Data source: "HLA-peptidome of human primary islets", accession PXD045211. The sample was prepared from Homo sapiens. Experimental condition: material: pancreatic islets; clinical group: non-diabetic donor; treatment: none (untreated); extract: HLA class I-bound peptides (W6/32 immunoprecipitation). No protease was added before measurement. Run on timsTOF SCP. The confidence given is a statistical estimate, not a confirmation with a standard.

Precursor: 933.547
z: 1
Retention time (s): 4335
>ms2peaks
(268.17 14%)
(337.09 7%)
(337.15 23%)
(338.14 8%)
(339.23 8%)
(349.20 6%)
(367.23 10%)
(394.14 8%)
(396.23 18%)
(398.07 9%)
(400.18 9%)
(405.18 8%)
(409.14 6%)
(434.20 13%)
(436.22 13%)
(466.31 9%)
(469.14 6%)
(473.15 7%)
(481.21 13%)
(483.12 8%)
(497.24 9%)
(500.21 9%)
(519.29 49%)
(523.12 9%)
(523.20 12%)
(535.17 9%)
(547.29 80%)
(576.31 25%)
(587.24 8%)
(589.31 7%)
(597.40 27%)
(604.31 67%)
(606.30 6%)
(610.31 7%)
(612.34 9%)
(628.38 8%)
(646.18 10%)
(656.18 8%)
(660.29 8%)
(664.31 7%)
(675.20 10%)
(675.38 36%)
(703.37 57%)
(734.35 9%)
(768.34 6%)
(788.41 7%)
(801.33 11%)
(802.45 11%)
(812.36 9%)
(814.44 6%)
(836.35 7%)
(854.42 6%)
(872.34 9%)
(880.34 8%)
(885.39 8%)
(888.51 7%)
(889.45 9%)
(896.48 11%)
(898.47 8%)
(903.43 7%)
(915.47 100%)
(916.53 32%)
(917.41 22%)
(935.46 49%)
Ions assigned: 268.17 int PLG | 337.15 b3 | 367.23 int PLGV | 434.20 b4 | 466.31 int PLGVV | 519.29 a5 | 547.29 b5 | 576.31 a6 | 597.40 y6 | 604.31 b6 | 675.38 a7 | 703.37 b7 | 802.45 b8 | 916.53 parent-NH3
Shortlist:
* [Gln->pyro-Glu]-QPQPLGVVL (99%)
PTMs: cyclisation to pyroglutamate on the N-terminus | Molecular formula: C44H72N10O12 | Calculated mass: 932.5331 Da | Matched intensity: 44% | Bond coverage: 6 of 8 | Protein match: Aldehyde dehydrogenase family 3 member A2 (ALDH3A2, P51648) | Observed mass: 932.540 Da